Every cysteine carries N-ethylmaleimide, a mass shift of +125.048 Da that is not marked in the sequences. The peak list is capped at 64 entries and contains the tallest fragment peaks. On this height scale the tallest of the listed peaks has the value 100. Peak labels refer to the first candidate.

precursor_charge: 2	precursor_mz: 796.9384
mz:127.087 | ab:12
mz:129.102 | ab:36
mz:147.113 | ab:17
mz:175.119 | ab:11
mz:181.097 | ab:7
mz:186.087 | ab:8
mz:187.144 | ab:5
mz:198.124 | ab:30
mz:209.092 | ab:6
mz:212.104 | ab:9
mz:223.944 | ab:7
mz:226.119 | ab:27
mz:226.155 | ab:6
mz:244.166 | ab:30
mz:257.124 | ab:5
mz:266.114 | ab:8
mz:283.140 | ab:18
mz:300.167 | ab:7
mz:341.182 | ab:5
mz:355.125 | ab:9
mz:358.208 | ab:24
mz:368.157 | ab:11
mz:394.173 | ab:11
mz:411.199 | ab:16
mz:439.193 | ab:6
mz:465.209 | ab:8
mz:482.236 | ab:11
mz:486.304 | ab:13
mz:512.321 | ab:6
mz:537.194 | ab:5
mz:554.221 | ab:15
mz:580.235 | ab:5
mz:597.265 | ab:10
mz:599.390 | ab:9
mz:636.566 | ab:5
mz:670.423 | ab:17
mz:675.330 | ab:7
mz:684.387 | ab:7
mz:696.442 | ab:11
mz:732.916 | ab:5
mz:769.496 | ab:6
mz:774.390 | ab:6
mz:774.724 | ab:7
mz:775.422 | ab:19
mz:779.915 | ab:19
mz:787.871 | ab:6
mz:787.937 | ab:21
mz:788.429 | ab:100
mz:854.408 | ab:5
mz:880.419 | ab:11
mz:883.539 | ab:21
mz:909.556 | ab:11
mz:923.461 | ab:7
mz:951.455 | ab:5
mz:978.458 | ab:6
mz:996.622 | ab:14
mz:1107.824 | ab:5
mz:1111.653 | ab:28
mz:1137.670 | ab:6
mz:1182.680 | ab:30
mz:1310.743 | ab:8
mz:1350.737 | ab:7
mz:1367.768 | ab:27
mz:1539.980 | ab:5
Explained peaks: 127.087 -> a1+ | 129.102 -> y1-H2O+ | 147.113 -> y1+ | 186.087 -> int. GQ | 198.124 -> a2+ | 209.092 -> b2-NH3+ | 212.104 -> int. NP | 226.119 -> b2+ | 226.155 -> y2-H2O+ | 244.166 -> y2+ | 257.124 -> int. AGQ | 266.114 -> b3-NH3+ | 283.140 -> b3+ | 341.182 -> y3-NH3+ | 358.208 -> y3+ | 394.173 -> b4-NH3+ | 411.199 -> b4+ | 465.209 -> b5-NH3+ | 482.236 -> b5+ | 486.304 -> y4+ | 580.235 -> b6-NH3+ | 597.265 -> b6+ | 599.390 -> y5+ | 670.423 -> y6+ | 684.387 -> y13++ | 769.496 -> y7+ | 787.937 -> precursor-H2O++ | 788.429 -> precursor-NH3++ | 883.539 -> y8+ | 923.461 -> b9+ | 996.622 -> y9+ | 1111.653 -> y10+ | 1182.680 -> y11+ | 1310.743 -> y12+ | 1350.737 -> y13-NH3+ | 1367.768 -> y13+
Plausible peptides:
* (+26.02)-QAGQADINVAIKNPK [tentative, 55%]
Precursor neutral mass: 1591.862 Da

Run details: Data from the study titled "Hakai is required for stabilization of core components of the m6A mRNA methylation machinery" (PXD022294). Sample source (organism): Drosophila melanogaster. Digestion: trypsin. The mass spectrometer used was Q Exactive Plus, with HCD as the fragmentation method.